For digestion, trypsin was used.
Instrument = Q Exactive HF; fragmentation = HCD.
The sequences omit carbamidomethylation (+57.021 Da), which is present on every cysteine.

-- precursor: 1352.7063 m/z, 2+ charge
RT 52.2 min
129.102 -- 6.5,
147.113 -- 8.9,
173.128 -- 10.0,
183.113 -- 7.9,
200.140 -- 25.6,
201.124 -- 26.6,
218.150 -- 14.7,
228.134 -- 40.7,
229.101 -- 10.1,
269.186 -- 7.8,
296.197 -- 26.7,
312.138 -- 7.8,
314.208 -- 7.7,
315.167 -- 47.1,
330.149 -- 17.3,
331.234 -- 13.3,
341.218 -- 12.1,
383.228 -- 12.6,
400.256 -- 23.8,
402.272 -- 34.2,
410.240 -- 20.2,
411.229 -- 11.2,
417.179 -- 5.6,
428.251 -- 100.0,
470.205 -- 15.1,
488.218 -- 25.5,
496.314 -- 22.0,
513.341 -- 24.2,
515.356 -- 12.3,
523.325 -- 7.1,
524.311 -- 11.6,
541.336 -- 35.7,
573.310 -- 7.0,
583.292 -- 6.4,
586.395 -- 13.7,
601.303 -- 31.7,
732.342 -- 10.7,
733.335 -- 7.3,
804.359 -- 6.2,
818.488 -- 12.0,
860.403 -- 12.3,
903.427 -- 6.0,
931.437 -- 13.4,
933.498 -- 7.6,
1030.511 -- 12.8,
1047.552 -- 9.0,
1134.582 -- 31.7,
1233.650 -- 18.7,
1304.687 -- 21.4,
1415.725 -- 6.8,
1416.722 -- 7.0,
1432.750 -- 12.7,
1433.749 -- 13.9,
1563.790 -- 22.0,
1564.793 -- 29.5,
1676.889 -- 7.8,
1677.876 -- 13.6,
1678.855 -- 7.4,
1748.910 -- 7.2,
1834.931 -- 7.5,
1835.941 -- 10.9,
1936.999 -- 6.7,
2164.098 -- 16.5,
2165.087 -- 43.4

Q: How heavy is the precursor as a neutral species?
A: Using (m/z − 1.00728) × 2, the mass is 2703.398 Da.

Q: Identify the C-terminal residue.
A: K, lysine.

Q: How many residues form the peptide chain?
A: Residue count: 26.

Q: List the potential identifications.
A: ISLNIPMTSAIMQAVSNDTMAIALAK
Certainty: 0.99

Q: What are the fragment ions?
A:
mz,ion
129.10,y1-H2O
147.11,y1
173.13,a2
183.11,b2-H2O
200.14,y2-H2O
201.12,b2
218.15,y2
228.13,int(LN)
229.10,int(PM)
296.20,b3-H2O
312.14,int(PMT-H2O)
314.21,b3
315.17,int(SLN)
330.15,int(PMT)
331.23,y3
341.22,int(LNI)
400.26,a4
402.27,y4
410.24,b4-H2O
411.23,b4-NH3
417.18,int(PMTS)
428.25,b4
488.22,int(PMTSA)
513.34,a5
515.36,y5
523.33,b5-H2O
524.31,b5-NH3
541.34,b5
586.40,y6
601.30,int(PMTSAI)
818.49,y8
1047.55,y10
1134.58,y11
1233.65,y12
1304.69,y13
1415.73,y14-NH3
1416.72,y14-NH3+i
1432.75,y14
1433.75,y14+i
1563.79,y15
1564.79,y15+i
1676.89,y16
1834.93,y18
1835.94,y18+i
2164.10,y21